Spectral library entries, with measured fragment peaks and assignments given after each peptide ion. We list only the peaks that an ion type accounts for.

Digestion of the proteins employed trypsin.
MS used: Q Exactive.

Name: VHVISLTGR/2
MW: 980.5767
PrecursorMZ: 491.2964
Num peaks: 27
72.081 14 imm. V
74.061 1 imm. T
86.097 27 imm. L/I
110.072 20 imm. H
158.093 2 y1-NH3+
173.129 3 internal-IS-CO
175.119 6 y1+
183.113 1 internal-IS-H2O
201.124 3 internal-IS
209.140 24 a2+
215.114 1 y2-NH3+
215.139 6 internal-LT
237.135 73 b2+
282.182 1 internal-VIS-H2O
300.192 1 internal-VIS
316.161 5 y3-NH3+
318.192 1 b3-H2O+
333.188 2 y3+
336.203 20 b3+
446.273 3 y4+
516.279 1 y5-NH3+
533.305 22 y5+
628.378 1 y6-H2O+
646.389 79 y6+
727.444 2 y7-H2O+
745.457 100 y7+
882.512 24 y8+
Confidence: 99%

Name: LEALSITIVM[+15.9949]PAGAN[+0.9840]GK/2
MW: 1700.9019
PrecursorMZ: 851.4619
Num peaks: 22
204.134 11 y2+
215.139 18 a2+
243.134 57 b2+
297.157 5 internal-PAGA
314.171 69 b3+
319.161 14 y3+
412.182 23 internal-PAGAN[+0.9840]
447.221 20 y5+
496.278 22 b5-H2O+
514.288 6 b5+
615.310 100 y7+
698.346 25 y8-CH4SO+
762.347 24 y8+
797.413 29 y9-CH4SO+
861.412 28 y9+
974.494 26 y10+
1011.547 16 y11-CH4SO+
1075.548 52 y11+
1124.626 7 y12-CH4SO+
1211.658 11 y13-CH4SO+
1212.661 12 y13-CH4SO+ M+1
1275.652 8 y13+
Confidence: 98%

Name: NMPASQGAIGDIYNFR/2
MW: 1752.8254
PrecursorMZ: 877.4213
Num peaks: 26
136.076 9 imm. Y
175.119 32 y1+
218.097 13 a2+
238.119 4 internal-PAS-H2O
242.150 3 internal-GAI
256.130 16 internal-PAS
273.120 10 internal-SQG
322.188 3 y2+
343.142 2 b3+
384.189 6 internal-PASQ
436.230 7 y3+
512.250 3 internal-PASQGA
599.293 16 y4+
712.378 59 y5+
754.883 3 y14++
827.406 10 y6+
884.427 91 y7+
979.508 4 y8-H2O+
997.514 53 y8+
1068.548 19 y9+
1125.570 100 y10+
1236.600 10 y11-NH3+
1253.628 18 y11+
1340.657 48 y12+
1411.693 22 y13+
1508.749 68 y14+
Confidence: 99%

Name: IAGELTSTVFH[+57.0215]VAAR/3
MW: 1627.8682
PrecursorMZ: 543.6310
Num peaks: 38
120.081 15 imm. F
129.066 10 internal-AG
157.134 29 a2+
159.076 9 internal-GE-CO
171.113 4 internal-VA
173.129 5 internal-TV-CO
175.119 16 y1+
185.129 18 b2+
187.072 18 internal-GE
187.145 10 internal-LT-CO
197.129 7 internal-LT-H2O
201.123 7 internal-TV
215.139 14 internal-LT
242.151 7 b3+
243.135 4 internal-EL
258.109 14 internal-AGE
300.156 7 internal-GEL
317.194 9 y3+
343.199 2 a4+
371.192 3 b4+
401.202 2 internal-GELT
416.261 4 y4+
470.262 2 y8-H2O++
564.303 3 y10-H2O++
610.341 12 y5+
694.370 2 y12++
740.389 3 y6-NH3+
757.411 64 y6+
856.478 43 y7+
957.528 47 y8+
1026.544 2 y9-H2O+
1027.538 5 y9-NH3+
1044.558 98 y9+
1127.592 3 y10-H2O+
1128.584 4 y10-NH3+
1145.607 100 y10+
1258.689 22 y11+
1444.755 15 y13+
Confidence: 90%

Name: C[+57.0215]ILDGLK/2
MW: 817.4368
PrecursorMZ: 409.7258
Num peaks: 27
84.081 12 imm. K-NH3
86.097 52 imm. L/I
129.103 21 y1-H2O+
130.086 18 y1-NH3+
133.043 24 a1+
143.118 8 internal-GL-CO
147.113 29 y1+
171.113 1 internal-GL
199.181 1 internal-IL-CO
227.175 1 internal-IL
229.119 5 internal-LD
246.127 100 a2+
256.111 2 b2-H2O+
260.197 5 y2+
274.122 10 b2+
286.139 26 internal-LDG
317.218 42 y3+
387.208 1 b3+
399.224 4 internal-ILDG
400.721 1 parent-H2O++
414.236 1 y4-H2O+
432.245 23 y4+
484.220 1 b4-H2O+
527.320 5 y5-H2O+
541.245 2 b5-H2O+
545.329 62 y5+
658.412 10 y6+
Confidence: 99%